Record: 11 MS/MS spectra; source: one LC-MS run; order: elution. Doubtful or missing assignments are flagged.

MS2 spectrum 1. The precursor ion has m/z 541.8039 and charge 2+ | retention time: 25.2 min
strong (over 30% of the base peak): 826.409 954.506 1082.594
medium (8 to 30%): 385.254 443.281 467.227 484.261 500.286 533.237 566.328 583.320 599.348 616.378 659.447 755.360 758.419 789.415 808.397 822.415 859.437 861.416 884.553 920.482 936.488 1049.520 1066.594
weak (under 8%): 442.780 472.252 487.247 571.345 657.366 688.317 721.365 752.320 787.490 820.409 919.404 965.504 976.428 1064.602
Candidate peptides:
#1 KKGADVW(kyn)FK - 90%
Molecular formula: C51H79N13O13; Intensity explained: 56%; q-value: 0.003; Order not shown by the fragments: G3-A4
Matched peaks: 385.25 (b4), 467.23 (y3-NH3), 484.26 (y3), 500.29 (b5), 583.32 (y4), 599.35 (b6), 789.42 (b7), 808.40 (y7-H2O), 826.41 (y7), 936.49 (b8), 954.51 (y8), 1082.59 (precursor)

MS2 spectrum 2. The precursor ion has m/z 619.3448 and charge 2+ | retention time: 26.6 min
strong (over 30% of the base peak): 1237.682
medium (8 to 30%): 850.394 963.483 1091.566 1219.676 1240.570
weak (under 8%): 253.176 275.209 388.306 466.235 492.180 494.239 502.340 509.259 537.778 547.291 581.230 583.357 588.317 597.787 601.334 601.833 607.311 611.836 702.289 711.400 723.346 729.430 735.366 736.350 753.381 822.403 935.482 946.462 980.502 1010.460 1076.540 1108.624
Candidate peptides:
#1 LRAEIENIKK and an aluminium ion in place of three protons (+23.958 Da), position not fixed by the fragments - 90%
Matched peaks: 275.21 (y2), 502.34 (y4), 537.78 (b9-NH3^2), 583.36 (b5), 736.35 (b6), 822.40 (a7), 850.39 (b7), 935.48 (a8), 946.46 (b8-NH3), 963.48 (b8), 1091.57 (b9), 1237.68 (precursor)

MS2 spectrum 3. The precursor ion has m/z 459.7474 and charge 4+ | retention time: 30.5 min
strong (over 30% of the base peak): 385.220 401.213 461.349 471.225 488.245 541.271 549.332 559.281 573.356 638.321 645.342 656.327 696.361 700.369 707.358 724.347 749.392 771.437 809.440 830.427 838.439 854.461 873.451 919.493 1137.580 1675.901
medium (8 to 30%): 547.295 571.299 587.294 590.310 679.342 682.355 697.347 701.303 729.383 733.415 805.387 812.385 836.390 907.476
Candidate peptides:
#1 IRDW(ox)HLKQSPASPER - 35%
Matched peaks: 385.22 (b3), 401.21 (y3), 471.23 (y4-NH3), 488.25 (y4), 541.27 (y5-H2O), 547.30 (b8^2), 559.28 (y5), 587.29 (b4), 638.32 (y6-H2O), 656.33 (y6), 724.35 (b5)

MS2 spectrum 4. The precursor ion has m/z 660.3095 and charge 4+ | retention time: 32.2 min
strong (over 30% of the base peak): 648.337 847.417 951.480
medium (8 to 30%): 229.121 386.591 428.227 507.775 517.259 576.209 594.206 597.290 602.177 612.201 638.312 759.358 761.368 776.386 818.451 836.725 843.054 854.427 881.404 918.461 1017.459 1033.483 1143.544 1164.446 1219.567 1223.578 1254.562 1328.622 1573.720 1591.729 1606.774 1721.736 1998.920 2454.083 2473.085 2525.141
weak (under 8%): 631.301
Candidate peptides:
#1 LDQGNLHT(-h2o)SVSSAQGQDAAQSEEKR - 10%
#2 LDQGNLHTS(-h2o)VSSAQGQDAAQSEEKR - 10%
#3 LDQGNLHTSVS(-h2o)SAQGQDAAQSEEKR - 5%
#4 LDQGNLHTSVSS(-h2o)AQGQDAAQSEEKR - 5%
These differ only in where the modification sits.
Matched peaks, assuming the first: 229.12 (b2), 517.26 (y9^2), 631.30 (y5-NH3), 638.31 (b13-NH3^2), 648.34 (y5), 759.36 (y6-NH3), 761.37 (y22^3), 776.39 (y6), 847.42 (y7), 918.46 (y8), 1033.48 (y9), 1143.54 (y10-H2O), 1223.58 (b24-H2O^2), 1254.56 (y24-NH3^2), 1328.62 (y12-H2O), 1573.72 (y15-H2O), 1591.73 (y15), 2525.14 (y24)

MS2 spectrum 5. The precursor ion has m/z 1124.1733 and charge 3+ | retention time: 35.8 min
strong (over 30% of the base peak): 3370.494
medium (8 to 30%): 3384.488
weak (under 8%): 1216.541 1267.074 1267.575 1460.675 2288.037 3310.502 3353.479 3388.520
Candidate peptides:
#1 AHQTGE(me)TVTGSGTQTQAGATQTVEQDSSHQTGR - 35%
Matched peaks: 1216.54 (y24^2), 1267.07 (y25^2), 1267.58 (y25^2 13C), 2288.04 (y22)

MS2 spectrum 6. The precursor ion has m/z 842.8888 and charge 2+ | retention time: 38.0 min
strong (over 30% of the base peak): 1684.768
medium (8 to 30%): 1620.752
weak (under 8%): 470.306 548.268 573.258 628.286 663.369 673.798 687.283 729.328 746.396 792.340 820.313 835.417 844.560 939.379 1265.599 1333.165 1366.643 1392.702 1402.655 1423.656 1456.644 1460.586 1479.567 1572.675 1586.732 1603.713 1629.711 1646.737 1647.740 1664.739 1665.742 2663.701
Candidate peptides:
#1 IDKLM(diox)IEM(ox)DGTENK - 40%
Matched peaks: 470.31 (b4), 548.27 (y5), 939.38 (y8), 1456.64 (y12), 1684.77 (precursor)

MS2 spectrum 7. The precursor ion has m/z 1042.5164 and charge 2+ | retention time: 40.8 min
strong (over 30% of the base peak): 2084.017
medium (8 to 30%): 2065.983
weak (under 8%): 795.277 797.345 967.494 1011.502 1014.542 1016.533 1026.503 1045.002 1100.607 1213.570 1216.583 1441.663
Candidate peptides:
#1 SAELNKEVSTNTAM(diox)IQTSK - 30%
Matched peaks: 1213.57 (y11), 1441.66 (y13), 2084.02 (precursor)

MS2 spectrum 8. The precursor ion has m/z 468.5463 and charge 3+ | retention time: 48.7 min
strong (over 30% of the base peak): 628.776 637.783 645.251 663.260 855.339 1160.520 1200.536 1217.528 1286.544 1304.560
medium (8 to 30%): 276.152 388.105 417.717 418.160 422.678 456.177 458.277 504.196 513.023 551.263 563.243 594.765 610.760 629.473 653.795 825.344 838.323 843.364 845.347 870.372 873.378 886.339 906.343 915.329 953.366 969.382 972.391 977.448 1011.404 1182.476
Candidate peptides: no confident match

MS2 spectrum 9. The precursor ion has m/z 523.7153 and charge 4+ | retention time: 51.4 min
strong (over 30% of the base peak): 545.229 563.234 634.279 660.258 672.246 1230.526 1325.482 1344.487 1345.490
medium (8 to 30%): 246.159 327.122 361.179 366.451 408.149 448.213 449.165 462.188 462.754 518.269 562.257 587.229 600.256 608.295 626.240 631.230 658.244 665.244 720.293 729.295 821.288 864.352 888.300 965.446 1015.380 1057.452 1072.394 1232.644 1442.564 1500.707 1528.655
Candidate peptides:
#1 GDRSEDFGVNEDLADSDAR plus an aluminium ion in place of three protons (+23.958 Da), site not determined - 90%
Matched peaks: 246.16 (y2), 361.18 (y3), 448.21 (y4), 449.17 (internal-EDFG), 545.23 (b5), 563.23 (y5), 634.28 (y6), 660.26 (b6), 864.35 (b8), 1015.38 (y9), 1345.49 (b12)

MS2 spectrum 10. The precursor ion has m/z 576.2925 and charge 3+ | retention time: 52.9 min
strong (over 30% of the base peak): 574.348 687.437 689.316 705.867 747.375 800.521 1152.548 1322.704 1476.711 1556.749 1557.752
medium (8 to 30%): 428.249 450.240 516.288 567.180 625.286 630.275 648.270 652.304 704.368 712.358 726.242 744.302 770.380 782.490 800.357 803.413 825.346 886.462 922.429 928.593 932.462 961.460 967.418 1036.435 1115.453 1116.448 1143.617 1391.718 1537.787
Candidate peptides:
#1 GLM(ox)SSGM(diox)SQLIGLKEK - 35%
Matched peaks: 428.25 (internal-GLKE), 574.35 (y5), 687.44 (y6), 770.38 (y14-NH3^2), 800.52 (y7), 928.59 (y8), 1322.70 (y12), 1391.72 (y13-H2O), 1556.75 (y14), 1557.75 (y14 13C)

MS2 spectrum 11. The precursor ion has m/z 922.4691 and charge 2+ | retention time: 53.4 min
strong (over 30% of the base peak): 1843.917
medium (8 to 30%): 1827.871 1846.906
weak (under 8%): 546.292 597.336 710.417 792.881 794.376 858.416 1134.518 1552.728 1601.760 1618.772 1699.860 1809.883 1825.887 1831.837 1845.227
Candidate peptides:
#1 VQQLQISVDQHGDNLK and a sodium ion in place of a proton (+21.982 Da), position not fixed by the fragments - 40%
Matched peaks: 546.29 (y5), 597.34 (b5), 710.42 (b6), 792.88 (b14^2), 794.38 (y7-NH3), 1134.52 (y10)

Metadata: The sample material stems from Homo sapiens. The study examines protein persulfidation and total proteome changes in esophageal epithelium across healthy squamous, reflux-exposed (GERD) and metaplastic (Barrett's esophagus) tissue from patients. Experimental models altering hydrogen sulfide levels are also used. Biopsies lysed in HEN buffer with NBF-Cl; persulfidated proteins enriched (dimedone-based switch) or total proteome after methanol/chloroform precipitation; trypsin digestion, HLB desalting; nanoLC C18 gradient, timsTOF Pro 2 PASEF DDA; PEAKS Online. The sample: material: esophageal biopsy. The proteins were cleaved with trypsin. Acquisition instrument: timsTOF Pro 2.